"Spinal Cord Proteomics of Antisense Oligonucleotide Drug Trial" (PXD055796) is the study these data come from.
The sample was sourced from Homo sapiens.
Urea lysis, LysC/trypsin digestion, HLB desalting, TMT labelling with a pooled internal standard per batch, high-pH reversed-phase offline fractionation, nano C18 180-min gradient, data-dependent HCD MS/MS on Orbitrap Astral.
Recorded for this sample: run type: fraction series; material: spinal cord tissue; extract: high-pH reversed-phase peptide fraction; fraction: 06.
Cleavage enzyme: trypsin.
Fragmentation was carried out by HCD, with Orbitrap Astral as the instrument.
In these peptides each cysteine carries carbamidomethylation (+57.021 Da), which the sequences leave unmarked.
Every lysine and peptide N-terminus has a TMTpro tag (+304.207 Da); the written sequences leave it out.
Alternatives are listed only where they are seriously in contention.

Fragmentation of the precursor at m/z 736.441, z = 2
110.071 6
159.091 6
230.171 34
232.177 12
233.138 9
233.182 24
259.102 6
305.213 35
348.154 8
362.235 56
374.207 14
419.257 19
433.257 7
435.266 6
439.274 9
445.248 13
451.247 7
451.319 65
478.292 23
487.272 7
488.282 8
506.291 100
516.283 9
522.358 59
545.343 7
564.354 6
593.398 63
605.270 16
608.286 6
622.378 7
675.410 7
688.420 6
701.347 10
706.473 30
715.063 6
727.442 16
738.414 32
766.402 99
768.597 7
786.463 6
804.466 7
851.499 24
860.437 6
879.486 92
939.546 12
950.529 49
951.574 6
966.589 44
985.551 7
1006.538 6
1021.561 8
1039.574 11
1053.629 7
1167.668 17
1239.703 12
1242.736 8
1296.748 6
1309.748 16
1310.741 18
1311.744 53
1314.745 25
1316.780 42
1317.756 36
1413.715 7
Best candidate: GGSPYIAAK (confident, 99%)
Modifications: only the fixed ones; Intensity explained: 61%; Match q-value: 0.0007; Taxon: Homo sapiens; Order not shown by the fragments: none
Fragment annotation: cleaved tag 305.213, internal-SPY 348.154, b1 362.235, internal-PYI 374.207, b2 419.257, y5²⁺ 435.266, y1 451.319, a3 478.292, b3-H2O 488.282, b3 506.291, internal-PYIAA 516.283, y2 522.358, y3 593.398, y4 706.473, precursor-H2O²⁺ 727.442, a5 738.414, b5 766.402, b6 879.486, b7 950.529, y6 966.589, b8 1021.561, y7 1053.629